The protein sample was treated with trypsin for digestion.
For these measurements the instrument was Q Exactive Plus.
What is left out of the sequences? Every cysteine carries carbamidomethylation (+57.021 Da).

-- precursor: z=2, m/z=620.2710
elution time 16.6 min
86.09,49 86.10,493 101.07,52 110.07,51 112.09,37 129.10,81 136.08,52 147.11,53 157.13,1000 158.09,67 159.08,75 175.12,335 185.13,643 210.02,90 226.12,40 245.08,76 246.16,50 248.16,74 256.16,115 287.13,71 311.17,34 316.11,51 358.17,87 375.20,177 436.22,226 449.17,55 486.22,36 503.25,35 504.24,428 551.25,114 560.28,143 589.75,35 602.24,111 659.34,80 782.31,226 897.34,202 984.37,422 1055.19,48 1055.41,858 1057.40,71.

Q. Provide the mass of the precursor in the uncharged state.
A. Multiplying (m/z − 1.00728) by 2 gives a neutral mass of 1238.527 Da.

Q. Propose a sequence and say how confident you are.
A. AIASDCADGMTK
Match confidence: 99%

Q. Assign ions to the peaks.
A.
* 147.11 = y1
* 248.16 = y2
* 436.22 = y4
* 551.25 = y5
* 782.31 = y7
* 897.34 = y8
* 449.17 = y8++
* 984.37 = y9
* 1055.41 = y10
* 185.13 = b2
* 256.16 = b3
* 129.10 = y1-H2O
* 157.13 = a2
* 159.08 = internal-AS
* 86.10 = imm(L/I)

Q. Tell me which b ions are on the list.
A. b2 and b3.

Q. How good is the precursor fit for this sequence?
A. theoretical_mz=620.2708; error=+0.3 ppm.